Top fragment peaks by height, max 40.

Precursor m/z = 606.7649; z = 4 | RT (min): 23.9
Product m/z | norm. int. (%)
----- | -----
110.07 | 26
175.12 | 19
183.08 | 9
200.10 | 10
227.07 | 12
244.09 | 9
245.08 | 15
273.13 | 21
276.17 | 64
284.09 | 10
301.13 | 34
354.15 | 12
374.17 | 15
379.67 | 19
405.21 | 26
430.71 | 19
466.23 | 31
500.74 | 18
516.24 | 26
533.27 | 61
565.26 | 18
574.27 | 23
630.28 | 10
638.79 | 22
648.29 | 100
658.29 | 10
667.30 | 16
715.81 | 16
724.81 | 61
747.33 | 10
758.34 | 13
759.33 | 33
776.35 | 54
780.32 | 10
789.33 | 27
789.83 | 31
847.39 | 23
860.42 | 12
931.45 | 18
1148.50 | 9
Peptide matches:
1. HYAHTHLASEEGDEAQDQETR (confidence 0.99)
Mods: none
Calculated mass: 2423.0374 Da
Error: -2.8 ppm
Source protein: Zinc finger protein DPF3 (DPF3, Q92784)
Measured neutral mass: 2423.030 Da
Order not shown by the fragments: H1-Y2, A3-H6, S9-E10
Explained peaks: 175.12 y1 +R, 276.17 y2 +T, 405.21 y3 +E, 533.27 y4 +Q, 648.29 y5 +D, 776.35 y6 +Q, 847.39 y7 +A, 301.13 b2 +HY, 747.33 b6, 374.17 b6^2, 860.42 b7 +L, 430.71 b7^2, 931.45 b8 +A, 466.23 b8^2, 574.27 b10^2 +SE, 638.79 b11^2 +E, 667.30 b12^2 +G, 724.81 b13^2 +D, 789.33 b14^2 +E, 516.24 y4-NH3, 630.28 y5-H2O, 758.34 y6-H2O, 759.33 y6-NH3, 379.67 y6-H2O^2, 354.15 b3-H2O, 500.74 b9-H2O^2, 565.26 b10-H2O^2, 658.29 b12-H2O^2, 715.81 b13-H2O^2, 780.32 b14-H2O^2, 273.13 a2, 200.10 int(AQ), 227.07 int(DE-H2O), 244.09 int(QD), 245.08 int(DE), 110.07 immonium H, 789.83 b14^2+i

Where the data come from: The biological source of the sample is Homo sapiens. Acquired with HCD fragmentation.